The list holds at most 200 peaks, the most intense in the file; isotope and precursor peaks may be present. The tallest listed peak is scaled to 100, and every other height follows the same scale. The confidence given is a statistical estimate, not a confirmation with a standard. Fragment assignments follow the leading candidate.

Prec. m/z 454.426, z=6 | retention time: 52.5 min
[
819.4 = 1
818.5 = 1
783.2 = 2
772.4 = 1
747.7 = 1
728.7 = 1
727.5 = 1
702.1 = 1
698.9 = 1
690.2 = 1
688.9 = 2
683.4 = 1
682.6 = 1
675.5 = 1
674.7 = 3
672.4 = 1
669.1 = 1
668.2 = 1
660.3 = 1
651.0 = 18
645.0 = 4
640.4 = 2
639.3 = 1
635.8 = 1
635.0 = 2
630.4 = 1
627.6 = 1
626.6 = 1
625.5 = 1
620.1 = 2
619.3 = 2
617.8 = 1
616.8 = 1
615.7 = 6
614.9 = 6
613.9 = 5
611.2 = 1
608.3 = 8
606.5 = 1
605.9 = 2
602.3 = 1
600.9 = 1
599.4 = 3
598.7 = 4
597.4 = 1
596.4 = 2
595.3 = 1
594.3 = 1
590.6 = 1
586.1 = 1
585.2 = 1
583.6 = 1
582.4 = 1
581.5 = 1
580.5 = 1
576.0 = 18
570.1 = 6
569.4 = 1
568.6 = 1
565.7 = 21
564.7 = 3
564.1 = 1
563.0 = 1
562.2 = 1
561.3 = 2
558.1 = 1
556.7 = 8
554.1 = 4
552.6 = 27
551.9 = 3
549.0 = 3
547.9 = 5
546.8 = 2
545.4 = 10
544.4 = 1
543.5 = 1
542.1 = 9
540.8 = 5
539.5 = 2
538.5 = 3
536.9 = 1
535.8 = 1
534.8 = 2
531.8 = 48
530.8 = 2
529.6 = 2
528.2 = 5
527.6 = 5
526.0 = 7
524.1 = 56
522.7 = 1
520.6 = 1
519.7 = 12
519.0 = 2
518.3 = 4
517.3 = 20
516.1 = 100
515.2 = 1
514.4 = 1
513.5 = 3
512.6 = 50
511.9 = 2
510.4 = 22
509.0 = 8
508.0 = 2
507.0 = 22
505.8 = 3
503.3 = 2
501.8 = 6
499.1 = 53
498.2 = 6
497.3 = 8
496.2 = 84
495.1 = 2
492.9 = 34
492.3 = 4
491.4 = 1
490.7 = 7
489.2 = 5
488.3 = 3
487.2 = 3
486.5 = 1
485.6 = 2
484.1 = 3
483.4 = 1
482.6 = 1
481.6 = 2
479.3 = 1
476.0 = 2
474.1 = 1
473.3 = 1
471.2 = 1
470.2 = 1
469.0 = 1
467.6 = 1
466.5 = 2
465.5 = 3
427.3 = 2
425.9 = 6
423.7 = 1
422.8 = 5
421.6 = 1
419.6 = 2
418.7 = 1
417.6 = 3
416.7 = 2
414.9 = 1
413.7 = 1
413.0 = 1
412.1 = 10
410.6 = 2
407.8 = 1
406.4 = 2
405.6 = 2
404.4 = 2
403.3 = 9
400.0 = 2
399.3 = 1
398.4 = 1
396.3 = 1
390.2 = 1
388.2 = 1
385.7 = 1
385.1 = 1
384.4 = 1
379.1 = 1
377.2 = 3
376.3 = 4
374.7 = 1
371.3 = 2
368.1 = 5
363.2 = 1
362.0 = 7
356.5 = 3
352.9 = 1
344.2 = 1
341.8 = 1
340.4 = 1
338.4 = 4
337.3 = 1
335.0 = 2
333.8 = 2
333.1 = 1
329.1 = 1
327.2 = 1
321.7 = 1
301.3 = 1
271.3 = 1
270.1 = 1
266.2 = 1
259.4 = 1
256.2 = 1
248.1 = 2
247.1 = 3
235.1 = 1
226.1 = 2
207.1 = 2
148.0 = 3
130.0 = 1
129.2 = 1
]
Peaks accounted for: 148.0 [y1 +E] | 247.1 [y2 +V] | 403.3 [y3 +R] | 531.8 [y15 3+] | 516.1 [b9 2+] | 565.7 [b10 2+ +V] | 509.0 [b14 3+] | 576.0 [b16 3+ +AE] | 608.3 [b17 3+ +P] | 651.0 [b18 3+ +K] | 499.1 [y14 3+ or y9 2+] | 404.4 [y3 isotope]
Interpretation: AYNKARPQTVVPKAAEPKAALNRVE
Confidence: 99%
Monoisotopic mass: 2720.5086 Da
Explained intensity: 30%
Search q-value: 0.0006
Order not shown by the fragments: A1-T9, V11-A14, A15-E16, A19-N22

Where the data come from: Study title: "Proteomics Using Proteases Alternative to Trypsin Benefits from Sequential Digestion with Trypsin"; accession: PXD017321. The sample is from Schizosaccharomyces pombe OY26. Recorded for this sample: strain: oy26; material: whole cell lysate; extract: in-gel digest with GluC. Proteins were subjected to digestion with Glu-C. Acquisition details: instrument LTQ Orbitrap Elite, fragmentation CID. Low-resolution MS/MS; allow 0.5 m/z on fragment masses.